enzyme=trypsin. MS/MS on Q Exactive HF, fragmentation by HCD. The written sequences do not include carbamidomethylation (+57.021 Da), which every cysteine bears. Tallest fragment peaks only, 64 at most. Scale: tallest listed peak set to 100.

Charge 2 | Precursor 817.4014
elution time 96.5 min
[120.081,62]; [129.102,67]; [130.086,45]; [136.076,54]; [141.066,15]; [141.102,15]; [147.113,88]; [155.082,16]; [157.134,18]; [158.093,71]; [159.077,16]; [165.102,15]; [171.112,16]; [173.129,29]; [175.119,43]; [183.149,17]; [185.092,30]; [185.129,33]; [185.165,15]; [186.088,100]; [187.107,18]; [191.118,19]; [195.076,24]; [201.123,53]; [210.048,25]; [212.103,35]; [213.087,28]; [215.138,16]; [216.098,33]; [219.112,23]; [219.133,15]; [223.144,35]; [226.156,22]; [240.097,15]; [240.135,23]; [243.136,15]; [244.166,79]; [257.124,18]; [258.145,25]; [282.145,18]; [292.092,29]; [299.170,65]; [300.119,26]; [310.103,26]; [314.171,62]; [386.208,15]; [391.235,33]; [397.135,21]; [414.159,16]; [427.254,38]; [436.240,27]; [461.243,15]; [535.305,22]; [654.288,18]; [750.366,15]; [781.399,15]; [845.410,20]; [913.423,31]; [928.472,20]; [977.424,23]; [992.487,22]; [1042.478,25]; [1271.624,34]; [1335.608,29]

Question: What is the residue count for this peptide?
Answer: The peptide has 14 residues.

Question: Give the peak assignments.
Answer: {"y1 +K": 147.113, "y4 +TST": 436.240, "y5 +V": 535.305, "y7 +YM(+15.99)": 845.410, "y8 +F": 992.487, "y11 +SQQ": 1335.608, "b2 +NA": 186.088, "b3 +I": 299.170, "b4 +S": 386.208, "y1-H2O": 129.102, "y1-NH3": 130.086, "y8-CH4SO": 928.472, "y11-CH4SO": 1271.624, "b3-NH3": 282.145, "a2": 158.093, "F immonium": 120.081, "Y immonium": 136.076}

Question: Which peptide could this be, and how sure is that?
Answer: NAISQQFYM(+15.99)VTSTK
Certainty: near certain

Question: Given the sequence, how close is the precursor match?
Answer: The expected m/z is 817.3982, making the error +4.0 ppm.

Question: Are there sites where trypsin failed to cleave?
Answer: None.

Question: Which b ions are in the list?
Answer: b2, b3 and b4.

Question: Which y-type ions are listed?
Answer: y1, y4, y5, y7, y8 and y11.